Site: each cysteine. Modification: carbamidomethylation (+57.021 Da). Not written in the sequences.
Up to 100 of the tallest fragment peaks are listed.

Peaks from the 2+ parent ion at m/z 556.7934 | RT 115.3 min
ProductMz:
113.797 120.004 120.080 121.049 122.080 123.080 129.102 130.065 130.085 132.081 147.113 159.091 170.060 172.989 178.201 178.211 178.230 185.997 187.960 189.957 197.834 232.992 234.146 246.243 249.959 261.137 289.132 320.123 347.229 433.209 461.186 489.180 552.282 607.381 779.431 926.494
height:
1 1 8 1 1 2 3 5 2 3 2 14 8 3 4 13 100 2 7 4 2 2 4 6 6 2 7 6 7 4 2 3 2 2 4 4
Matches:
1. WFGDFILSK	0.99
Mods: none; Chemical formula: C56H77N11O13; Monoisotopic mass: 1111.5702 Da; Explained intensity: 20%; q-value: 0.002; Order taken from the database: G3-D4, F5-I6
Peak identities: 147.113 is y1, 234.146 is y2, 347.229 is y3, 607.381 is y5, 779.431 is y7, 926.494 is y8, 129.102 is y1-H2O, 130.085 is y1-NH3, 120.080 is F immonium, 159.091 is W immonium

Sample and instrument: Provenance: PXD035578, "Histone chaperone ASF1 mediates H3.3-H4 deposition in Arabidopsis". The sample originates from Arabidopsis thaliana. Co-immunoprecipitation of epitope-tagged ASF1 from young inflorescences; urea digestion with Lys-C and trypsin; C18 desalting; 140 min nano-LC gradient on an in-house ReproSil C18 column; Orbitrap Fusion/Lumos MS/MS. The peptides come from proteins digested with trypsin. MS/MS fragmentation: HCD.